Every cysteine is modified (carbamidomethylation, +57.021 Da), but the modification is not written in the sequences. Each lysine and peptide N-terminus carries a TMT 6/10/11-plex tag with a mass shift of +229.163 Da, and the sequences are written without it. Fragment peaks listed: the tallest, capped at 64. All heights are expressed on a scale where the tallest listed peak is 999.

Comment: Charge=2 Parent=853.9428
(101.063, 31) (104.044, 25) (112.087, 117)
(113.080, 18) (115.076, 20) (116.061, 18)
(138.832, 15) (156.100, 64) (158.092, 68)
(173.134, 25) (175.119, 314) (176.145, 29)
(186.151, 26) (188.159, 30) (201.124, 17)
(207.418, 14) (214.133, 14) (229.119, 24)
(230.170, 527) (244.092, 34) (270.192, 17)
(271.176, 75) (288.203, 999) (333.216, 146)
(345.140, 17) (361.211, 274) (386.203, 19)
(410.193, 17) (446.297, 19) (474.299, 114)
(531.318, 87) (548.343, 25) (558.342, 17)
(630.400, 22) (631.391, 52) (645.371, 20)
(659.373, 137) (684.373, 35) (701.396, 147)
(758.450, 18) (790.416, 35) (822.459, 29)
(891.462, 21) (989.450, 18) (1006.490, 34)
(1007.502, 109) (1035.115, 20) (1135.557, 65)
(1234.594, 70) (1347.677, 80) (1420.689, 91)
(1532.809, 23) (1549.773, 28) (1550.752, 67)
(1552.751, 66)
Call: MLGQMTDQVADLR - confident
Modifications: only the fixed ones
Formula: C68[13C]4H124N19[15N]O23S2
Calculated monoisotopic mass: 1705.8694 Da
Mass error: +1.0 ppm
Share of listed intensity explained: 74%
Bond coverage: 9 of 12
Residues whose order the peaks leave open: Q8-D11
Matched peaks:
175.119 y1
288.203 y2
701.396 y6
361.211 b1
474.299 b2
531.318 b3
659.373 b4
790.416 b5
891.462 b6
1006.490 b7
158.092 y1-NH3
270.192 y2-H2O
271.176 y2-NH3
386.203 y3-NH3
684.373 y6-NH3
333.216 a1
446.297 a2
201.124 int. DL-CO
229.119 int. DL
244.092 int. DQ
345.140 int. TDQ
112.087 imm(R-NH3)
230.170 intact tag

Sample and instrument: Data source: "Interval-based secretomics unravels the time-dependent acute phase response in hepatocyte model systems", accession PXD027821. Biological source: Homo sapiens. Enzymatic digestion was performed using trypsin. Instrument for these spectra: Q Exactive.